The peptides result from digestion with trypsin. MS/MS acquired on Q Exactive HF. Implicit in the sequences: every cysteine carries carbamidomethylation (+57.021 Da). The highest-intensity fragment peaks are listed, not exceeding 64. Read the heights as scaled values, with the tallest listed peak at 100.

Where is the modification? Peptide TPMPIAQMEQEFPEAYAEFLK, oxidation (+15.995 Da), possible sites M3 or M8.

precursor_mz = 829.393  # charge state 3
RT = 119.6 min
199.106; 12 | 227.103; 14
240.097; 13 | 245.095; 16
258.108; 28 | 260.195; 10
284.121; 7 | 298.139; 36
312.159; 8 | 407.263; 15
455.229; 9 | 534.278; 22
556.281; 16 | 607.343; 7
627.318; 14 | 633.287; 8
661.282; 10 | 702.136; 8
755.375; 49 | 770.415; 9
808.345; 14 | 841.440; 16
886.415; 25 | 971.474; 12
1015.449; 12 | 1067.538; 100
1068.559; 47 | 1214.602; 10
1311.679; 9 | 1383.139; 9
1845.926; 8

Take b5 at 556.281, b6 at 627.318 and b7 at 755.375: this evidence fits M3 and not M8. The residue carrying it is M3: TPM[+15.9949]PIAQMEQEFPEAYAEFLK.

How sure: almost certain
Explained peaks: 199.11 is b2, 227.10 is internal PE, 240.10 is internal EQ-H2O, 245.10 is internal PM[+15.9949], 258.11 is internal EQ, 260.20 is y2, 298.14 is internal PEA, 407.26 is y3, 455.23 is internal PM[+15.9949]PI, 534.28 is y9++, 556.28 is b5, 607.34 is y5, 627.32 is b6, 661.28 is internal PEAYAE, 755.38 is b7, 770.42 is y6, 841.44 is y7, 886.42 is b8, 1015.45 is b9, 1067.54 is y9, 1068.56 is y9 iso1, 1214.60 is y10